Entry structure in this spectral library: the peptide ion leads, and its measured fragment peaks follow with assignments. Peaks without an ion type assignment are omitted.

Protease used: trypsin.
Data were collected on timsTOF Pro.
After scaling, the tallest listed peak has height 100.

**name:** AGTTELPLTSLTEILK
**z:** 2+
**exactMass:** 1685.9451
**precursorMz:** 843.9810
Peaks
432.210 <3%> [a5+], 442.191 <18%> [b5-H2O+], 460.200 <17%> [b5+], 502.324 <2%> [y4+], 545.291 <8%> [a6+], 548.833 <2%> [y10-H2O++], 555.275 <21%> [b6-H2O+], 557.838 <3%> [y10++], 573.289 <15%> [b6+], 603.370 <3%> [y5+]
670.334 <2%> [b7+], 678.904 <2%> [y12++], 716.451 <3%> [y6+], 803.486 <5%> [y7+], 834.965 <2%> [precursor-H2O++], 904.531 <10%> [y8+], 1017.618 <7%> [y9+], 1114.670 <100%> [y10+], 1227.755 <24%> [y11+]
$$$$
Match confidence: secure, 99%

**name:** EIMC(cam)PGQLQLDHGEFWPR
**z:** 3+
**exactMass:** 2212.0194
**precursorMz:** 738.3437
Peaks
243.131 <3%> [b2+], 272.171 <2%> [y2+], 439.152 <2%> [DHGE internal], 458.251 <2%> [y3+], 605.322 <2%> [y4+], 633.799 <3%> [y10-H2O++], 634.297 <8%> [y10-NH3++], 791.382 <9%> [y6+], 928.438 <8%> [y7+], 985.946 <9%> [y16++]
1043.467 <2%> [y8+], 1156.554 <2%> [y9+], 1284.607 <12%> [y10+], 1397.692 <10%> [y11+], 1582.772 <18%> [y13+], 1679.825 <100%> [y14+], 1822.832 <6%> [y15-NH3+], 1839.853 <29%> [y15+]
$$$$
Match confidence: secure, 99%

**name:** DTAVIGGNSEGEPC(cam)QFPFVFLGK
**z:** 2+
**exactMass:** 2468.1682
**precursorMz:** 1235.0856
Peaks
288.116 <2%> [b3+], 317.217 <2%> [y3+], 387.186 <5%> [b4+], 464.288 <9%> [y4+], 563.356 <4%> [y5+], 604.351 <1%> [PFVFL internal], 710.418 <2%> [y6+], 711.322 <1%> [b8-NH3+], 728.348 <2%> [b8+], 807.476 <14%> [y7+]
926.415 <2%> [b10-H2O+], 928.448 <1%> [y16++], 954.550 <4%> [y8+], 983.454 <4%> [b11-H2O+], 1083.019 <1%> [y20-NH3++], 1113.473 <1%> [b12-NH3+], 1130.493 <13%> [b12+], 1339.700 <3%> [y11+], 2082.990 <7%> [y19+], 2182.062 <4%> [y20+]
2266.042 <3%> [b21+], 2469.169 <100%> [precursor+]
$$$$
Match confidence: secure, 99%

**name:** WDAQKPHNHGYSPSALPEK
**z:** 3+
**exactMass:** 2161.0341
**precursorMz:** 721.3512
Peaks
373.149 <7%> [b3+], 373.207 <24%> [y3+], 549.247 <9%> [b9-NH3++], 593.302 <4%> [y11++], 650.320 <12%> [y12++], 741.413 <26%> [y7+], 828.445 <14%> [y8+], 886.415 <5%> [b16-H2O++], 1048.529 <6%> [y10+], 1403.608 <8%> [b12-H2O+]
1421.629 <10%> [b12+], 1436.688 <10%> [y13+], 1533.736 <26%> [y14+], 1587.705 <13%> [b14-H2O+], 1659.746 <14%> [b15-NH3+], 1661.839 <33%> [y15+], 1676.766 <32%> [b15+], 1789.858 <37%> [b16+], 1860.936 <41%> [y17+], 1869.852 <8%> [b17-NH3+]
1975.973 <12%> [y18+], 2162.040 <100%> [precursor+]
$$$$
Match confidence: secure, 99%